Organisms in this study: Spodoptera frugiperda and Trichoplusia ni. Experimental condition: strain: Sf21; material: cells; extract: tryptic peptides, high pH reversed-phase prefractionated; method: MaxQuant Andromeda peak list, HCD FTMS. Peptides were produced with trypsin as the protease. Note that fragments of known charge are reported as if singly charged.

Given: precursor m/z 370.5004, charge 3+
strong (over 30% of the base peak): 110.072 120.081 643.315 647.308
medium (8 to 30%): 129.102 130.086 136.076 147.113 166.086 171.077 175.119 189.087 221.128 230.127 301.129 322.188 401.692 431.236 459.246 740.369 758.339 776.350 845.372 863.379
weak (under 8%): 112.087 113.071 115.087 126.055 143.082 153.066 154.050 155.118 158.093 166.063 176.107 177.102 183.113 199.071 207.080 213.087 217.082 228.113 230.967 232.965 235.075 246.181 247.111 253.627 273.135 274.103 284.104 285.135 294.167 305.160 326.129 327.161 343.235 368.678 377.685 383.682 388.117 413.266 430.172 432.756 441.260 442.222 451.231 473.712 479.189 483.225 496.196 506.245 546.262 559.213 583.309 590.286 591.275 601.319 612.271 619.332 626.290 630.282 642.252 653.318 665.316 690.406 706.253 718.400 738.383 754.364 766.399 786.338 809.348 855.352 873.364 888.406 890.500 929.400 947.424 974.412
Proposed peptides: {"VM(+15.99)SEGMHFR": "99%"}
Elemental formula: C46H72N14O14S2
Calculated monoisotopic mass: 1108.4794 Da
Matched intensity: 47%
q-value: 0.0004
Observed mass: 1108.479 Da
Order not fixed by the main ion series: V1-M2
What each peak is: 110.07 immonium H | 112.09 immonium R-NH3 | 120.08 immonium F | 158.09 y1-NH3 | 175.12 y1 | 183.11 b2-CH4SO | 189.09 int(SE-CO) | 199.07 int(SE-H2O) | 207.08 int(M(+15.99)S-CO) | 217.08 int(SE) | 230.13 y3^2 | 235.08 int(M(+15.99)S) | 247.11 b2 | 274.10 int(SEG) | 285.14 int(HF) | 305.16 y2-NH3 | 322.19 y2 | 326.13 int(GMH) | 442.22 y3-NH3 | 459.25 y3 | 590.29 y4 | 630.28 y5-NH3 | 647.31 y5 | 758.34 y6-H2O | 776.35 y6 | 845.37 y7-H2O | 863.38 y7